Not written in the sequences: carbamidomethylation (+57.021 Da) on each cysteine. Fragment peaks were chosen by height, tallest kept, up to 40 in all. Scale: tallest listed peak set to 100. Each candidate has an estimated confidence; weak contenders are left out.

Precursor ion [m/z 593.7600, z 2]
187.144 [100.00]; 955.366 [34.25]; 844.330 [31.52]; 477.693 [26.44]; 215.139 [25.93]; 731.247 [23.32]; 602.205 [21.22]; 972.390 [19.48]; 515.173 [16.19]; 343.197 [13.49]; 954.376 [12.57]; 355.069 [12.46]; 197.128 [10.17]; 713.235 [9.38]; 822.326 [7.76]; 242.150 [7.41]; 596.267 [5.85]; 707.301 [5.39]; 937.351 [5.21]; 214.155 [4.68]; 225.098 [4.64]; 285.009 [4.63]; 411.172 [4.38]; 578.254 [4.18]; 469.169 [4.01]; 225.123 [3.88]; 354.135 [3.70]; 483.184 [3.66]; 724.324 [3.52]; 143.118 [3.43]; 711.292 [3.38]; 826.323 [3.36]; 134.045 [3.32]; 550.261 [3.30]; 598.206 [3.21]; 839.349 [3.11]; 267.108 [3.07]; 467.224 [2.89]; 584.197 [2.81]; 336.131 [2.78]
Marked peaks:
mz,ion
134.05,y1
515.17,y4
602.21,y5
731.25,y6
844.33,y7
972.39,y8
215.14,b2
343.20,b3
584.20,y5-H2O
713.24,y6-H2O
826.32,y7-H2O
954.38,y8-H2O
955.37,y8-NH3
477.69,y8-H2O^2
197.13,b2-H2O
187.14,a2
214.16,int. LQ-CO
225.10,int. SH
242.15,int. LQ
267.11,int. HE
467.22,int. IESH
469.17,int. SHED
483.18,int. ESHE
Leading candidate: TLQIESHEDD
ID confidence: highly likely
PTMs: none
Formula: C48H75N13O22
Precursor error: -8.0 ppm
Backbone bonds with an ion: 6 of 9
Species: Homo sapiens
Measured neutral mass: 1185.505 Da
Stretches of unproven order: T1-L2, H7-D9

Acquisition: Organism(s): Homo sapiens. MS/MS fragmentation: HCD.